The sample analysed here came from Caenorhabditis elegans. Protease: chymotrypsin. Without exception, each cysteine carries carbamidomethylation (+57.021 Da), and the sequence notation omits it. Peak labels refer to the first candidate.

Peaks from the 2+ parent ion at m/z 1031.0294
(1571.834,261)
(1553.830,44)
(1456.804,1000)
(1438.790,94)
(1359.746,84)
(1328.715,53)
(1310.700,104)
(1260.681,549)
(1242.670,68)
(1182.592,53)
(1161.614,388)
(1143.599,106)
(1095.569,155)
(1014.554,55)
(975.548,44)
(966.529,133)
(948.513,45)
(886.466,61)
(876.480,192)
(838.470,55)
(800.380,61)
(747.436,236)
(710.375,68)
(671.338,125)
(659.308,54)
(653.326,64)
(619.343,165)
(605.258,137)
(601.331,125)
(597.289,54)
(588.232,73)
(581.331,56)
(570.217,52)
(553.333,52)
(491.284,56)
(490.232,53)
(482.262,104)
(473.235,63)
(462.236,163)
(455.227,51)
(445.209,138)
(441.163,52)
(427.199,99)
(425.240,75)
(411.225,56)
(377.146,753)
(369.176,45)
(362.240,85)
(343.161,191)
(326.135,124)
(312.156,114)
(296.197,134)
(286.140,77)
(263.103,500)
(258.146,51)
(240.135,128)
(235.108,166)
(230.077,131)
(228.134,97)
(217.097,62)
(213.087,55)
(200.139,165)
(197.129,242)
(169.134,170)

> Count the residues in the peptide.
Its length is 18 residues.

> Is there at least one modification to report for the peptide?
None to report.

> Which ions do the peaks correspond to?
362.240 is y3 +SKK | 491.284 is y4 +E | 619.343 is y5 +Q | 747.436 is y6 +K | 876.480 is y7 +E | 975.548 is y8 +V | 1161.614 is y10 +EG | 1260.681 is y11 +V | 1359.746 is y12 +V | 1456.804 is y13 +P | 1571.834 is y14 +D | 263.103 is b2 +FD | 377.146 is b3 +N | 490.232 is b4 +I | 605.258 is b5 +D | 601.331 is y5-H2O | 1014.554 is y9-H2O | 1143.599 is y10-H2O | 1242.670 is y11-H2O | 1438.790 is y13-H2O | 1553.830 is y14-H2O | 588.232 is b5-NH3 | 235.108 is a2 | 462.236 is a4 | 169.134 is int. PV-CO | 197.129 is int. PV | 200.139 is int. NI-CO | 213.087 is int. DP | 228.134 is int. NI | 230.077 is int. DN | 240.135 is int. EK-H2O | 258.146 is int. EK | 286.140 is int. VEG | 296.197 is int. PVV | 312.156 is int. DPV | 343.161 is int. DNI | 411.225 is int. DPVV | 425.240 is int. IDPV | 473.235 is int. KQES | 482.262 is int. PVVEG | 581.331 is int. PVVEGV

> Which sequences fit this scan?
FDNIDPVVEGVEKQESKK
Estimated confidence: 99%
Lower-ranked matches: none

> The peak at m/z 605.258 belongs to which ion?
The peak at m/z 605.258 is b5: the first 5 residues (FDNID), charge 1+.

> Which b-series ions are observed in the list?
b2, b3, b4 and b5.

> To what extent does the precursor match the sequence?
The calculated value is m/z 1031.0286, and the resulting error is +0.8 ppm.